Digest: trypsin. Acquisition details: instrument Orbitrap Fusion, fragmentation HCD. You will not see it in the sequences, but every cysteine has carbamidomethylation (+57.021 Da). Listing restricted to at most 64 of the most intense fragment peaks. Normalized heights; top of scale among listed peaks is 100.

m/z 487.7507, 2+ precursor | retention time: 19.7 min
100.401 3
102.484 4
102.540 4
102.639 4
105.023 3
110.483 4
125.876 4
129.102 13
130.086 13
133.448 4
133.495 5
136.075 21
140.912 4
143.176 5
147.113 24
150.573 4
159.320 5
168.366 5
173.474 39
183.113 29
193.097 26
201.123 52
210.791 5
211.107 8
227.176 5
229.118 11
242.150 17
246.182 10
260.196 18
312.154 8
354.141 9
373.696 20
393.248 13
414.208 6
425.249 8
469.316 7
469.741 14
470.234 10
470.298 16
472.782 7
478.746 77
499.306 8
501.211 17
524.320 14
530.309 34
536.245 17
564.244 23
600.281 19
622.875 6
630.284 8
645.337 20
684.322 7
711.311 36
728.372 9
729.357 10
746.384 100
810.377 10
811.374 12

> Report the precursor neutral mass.
Result 973.487 Da; calc: (m/z − 1.00728) × 2.

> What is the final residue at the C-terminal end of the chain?
Lysine [K].

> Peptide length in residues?
A total of 8 residues.

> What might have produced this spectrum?
EVTDHFVK (prob. 0.99)

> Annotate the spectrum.
  129.10 y1-H2O
  130.09 y1-NH3
  147.11 y1
  201.12 a2
  211.11 b2-H2O
  229.12 b2
  246.18 y2
  312.15 b3-H2O
  354.14 internal TDH
  373.70 y6++
  393.25 y3
  478.75 precursor-H2O++
  501.21 internal TDHF
  530.31 y4
  564.24 b5-H2O
  645.34 y5
  711.31 b6-H2O
  728.37 y6-H2O
  729.36 y6-NH3
  746.38 y6
  810.38 b7-H2O